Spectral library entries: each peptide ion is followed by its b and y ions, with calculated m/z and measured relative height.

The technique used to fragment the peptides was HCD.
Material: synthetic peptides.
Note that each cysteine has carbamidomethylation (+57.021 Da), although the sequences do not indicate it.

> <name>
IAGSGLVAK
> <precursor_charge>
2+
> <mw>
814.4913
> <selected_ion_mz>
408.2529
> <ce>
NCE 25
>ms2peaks
147.113 | 1.5% <y_1>
185.128 | 31.5% <b_2>
218.150 | 4.6% <y_2>
242.150 | 1.9% <b_3>
287.682 | 0.3% <y_6++>
317.218 | 4.1% <y_3>
329.182 | 0.4% <b_4>
351.711 | 0.5% <y_8++>
386.203 | 2.0% <b_5>
430.302 | 0.8% <y_4>
487.324 | 3.5% <y_5>
574.356 | 4.1% <y_6>
631.377 | 100.0% <y_7>
702.414 | 83.4% <y_8>
END

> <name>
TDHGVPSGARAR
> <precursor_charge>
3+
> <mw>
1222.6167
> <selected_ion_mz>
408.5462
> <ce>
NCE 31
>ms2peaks
175.119 | 8.4% <y_1>
217.082 | 2.3% <b_2>
265.662 | 2.6% <y_5++>
354.141 | 6.6% <b_3>
357.704 | 77.6% <y_7++>
407.238 | 12.5% <y_8++>
411.162 | 2.7% <b_4>
435.749 | 100.0% <y_9++>
504.278 | 25.0% <y_10++>
510.231 | 3.7% <b_5>
561.792 | 2.3% <y_11++>
617.348 | 5.3% <y_6>
714.401 | 13.3% <y_7>
END

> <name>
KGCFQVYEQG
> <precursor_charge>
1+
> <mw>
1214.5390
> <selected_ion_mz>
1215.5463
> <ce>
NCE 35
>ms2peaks
186.124 | 4.6% <b_2>
204.098 | 9.1% <y_2>
333.140 | 2.8% <y_3>
346.154 | 24.3% <b_3>
493.223 | 23.5% <b_4>
496.204 | 6.2% <y_4>
595.272 | 1.8% <y_5>
621.281 | 60.1% <b_5>
720.350 | 100.0% <b_6>
883.413 | 39.6% <b_7>
1012.456 | 28.4% <b_8>
1140.514 | 11.6% <b_9>
END

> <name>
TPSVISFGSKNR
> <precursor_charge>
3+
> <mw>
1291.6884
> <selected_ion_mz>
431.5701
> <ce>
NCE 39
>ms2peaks
175.119 | 30.3% <y_1>
199.108 | 16.9% <b_2>
209.132 | 1.7% <y_3++>
252.648 | 5.8% <y_4++>
281.159 | 13.6% <y_5++>
286.140 | 4.2% <b_3>
289.162 | 16.5% <y_2>
354.693 | 21.9% <y_6++>
385.208 | 4.1% <b_4>
398.209 | 37.6% <y_7++>
417.257 | 13.6% <y_3>
454.751 | 18.6% <y_8++>
498.292 | 1.0% <b_5>
504.285 | 23.7% <y_9++>
504.289 | 23.7% <y_4>
547.801 | 6.3% <y_10++>
561.310 | 79.9% <y_5>
708.379 | 40.5% <y_6>
795.411 | 100.0% <y_7>
908.495 | 34.8% <y_8>
1007.563 | 2.9% <y_9>
1094.595 | 3.7% <y_10>
END

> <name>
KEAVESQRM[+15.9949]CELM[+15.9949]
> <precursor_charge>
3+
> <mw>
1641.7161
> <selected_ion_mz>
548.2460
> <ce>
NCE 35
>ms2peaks
166.053 | 100.0% <y_1>
258.145 | 4.4% <b_2>
279.137 | 14.7% <y_2>
322.666 | 0.5% <b_6++>
329.182 | 3.9% <b_3>
408.180 | 0.2% <y_3>
428.250 | 5.7% <b_4>
436.177 | 0.4% <y_6++>
464.746 | 3.5% <b_8++>
538.264 | 5.3% <b_9++>
557.293 | 3.8% <b_5>
618.279 | 8.7% <b_10++>
644.325 | 1.1% <b_6>
682.800 | 33.2% <b_11++>
739.342 | 9.5% <b_12++>
772.384 | 0.4% <b_7>
871.347 | 0.5% <y_6>
928.485 | 0.3% <b_8>
END

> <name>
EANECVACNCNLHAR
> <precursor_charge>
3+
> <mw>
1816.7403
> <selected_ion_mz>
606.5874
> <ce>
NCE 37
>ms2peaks
175.119 | 48.4% <y_1>
201.087 | 15.3% <b_2>
246.156 | 63.8% <y_2>
315.130 | 7.4% <b_3>
383.215 | 74.2% <y_3>
385.690 | 8.1% <y_6++>
442.711 | 14.3% <y_7++>
444.173 | 3.8% <b_4>
496.299 | 33.3% <y_4>
522.727 | 44.5% <y_8++>
558.245 | 43.5% <y_9++>
607.779 | 16.5% <y_10++>
610.342 | 47.9% <y_5>
687.795 | 4.6% <y_11++>
770.373 | 47.4% <y_6>
884.416 | 98.7% <y_7>
1044.446 | 74.9% <y_8>
1115.483 | 100.0% <y_9>
1214.552 | 14.4% <y_10>
END